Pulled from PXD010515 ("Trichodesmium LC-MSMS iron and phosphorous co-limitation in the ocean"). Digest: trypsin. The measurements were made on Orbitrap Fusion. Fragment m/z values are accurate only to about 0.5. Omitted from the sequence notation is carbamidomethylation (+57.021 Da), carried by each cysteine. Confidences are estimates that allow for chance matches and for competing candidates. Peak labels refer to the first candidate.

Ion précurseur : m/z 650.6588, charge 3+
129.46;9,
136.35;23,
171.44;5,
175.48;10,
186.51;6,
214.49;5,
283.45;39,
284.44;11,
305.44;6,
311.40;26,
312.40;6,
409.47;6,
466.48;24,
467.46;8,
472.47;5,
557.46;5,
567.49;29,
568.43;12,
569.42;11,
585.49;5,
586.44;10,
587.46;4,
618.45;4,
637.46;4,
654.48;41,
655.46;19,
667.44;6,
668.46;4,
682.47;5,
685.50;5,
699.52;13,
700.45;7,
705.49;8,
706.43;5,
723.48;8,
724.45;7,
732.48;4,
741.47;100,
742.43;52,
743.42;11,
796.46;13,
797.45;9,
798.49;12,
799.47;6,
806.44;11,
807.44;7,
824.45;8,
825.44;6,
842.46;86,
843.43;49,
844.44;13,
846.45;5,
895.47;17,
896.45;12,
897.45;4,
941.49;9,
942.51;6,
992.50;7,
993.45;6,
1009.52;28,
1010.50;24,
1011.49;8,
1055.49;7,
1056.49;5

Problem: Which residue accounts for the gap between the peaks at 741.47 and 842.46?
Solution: Between the peaks lies a gap of 100.99, matching threonine (T), for which the residue mass is 101.05.

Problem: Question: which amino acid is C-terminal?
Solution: Arginine [R].

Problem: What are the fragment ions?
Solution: 741.47 is y7; 842.46 is y8; 742.43 is y7 iso1; 843.43 is y8 iso1; 654.48 is y6; 283.45 is a2; 567.49 is y5; 1009.52 is b8; 311.40 is b2; 466.48 is y4; 655.46 is y6 iso1; 895.47 is b7; 796.46 is b6; 896.45 is b7 iso1; 568.43 is y5 iso1; 941.49 is y9; 467.46 is y4 iso1; 723.48 is y7-H2O; 824.45 is y8-H2O; 1055.49 is y10; 942.51 is y9 iso1; 667.44 is b5; 409.47 is y3; 1056.49 is y10 iso1; 637.46 is y6-NH3

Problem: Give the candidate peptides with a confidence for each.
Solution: YFIKDEVNVTSSTGSFR, very high

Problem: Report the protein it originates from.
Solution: Carbohydrate-selective porin OprB (Tery_4466, Q10WC1), residues 331 to 347.